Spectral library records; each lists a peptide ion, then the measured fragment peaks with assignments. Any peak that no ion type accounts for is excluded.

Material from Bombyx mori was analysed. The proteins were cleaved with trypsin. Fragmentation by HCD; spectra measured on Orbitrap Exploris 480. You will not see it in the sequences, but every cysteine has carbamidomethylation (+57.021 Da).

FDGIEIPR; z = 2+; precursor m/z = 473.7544
120.081	100	imm(F)
143.118	6	internal-GI-CO
171.113	3	internal-GI
175.119	8	y1
235.108	17	a2
255.146	13	y2-NH3
263.103	17	b2
272.172	14	y2
300.156	3	internal-GIE
320.125	14	b3
385.257	13	y3
415.182	3	internal-DGIE
496.288	4	y4-H2O
514.300	36	y4
627.387	4	y5
684.406	45	y6
781.423	3	y7-H2O
799.432	24	y7
ID confidence: confident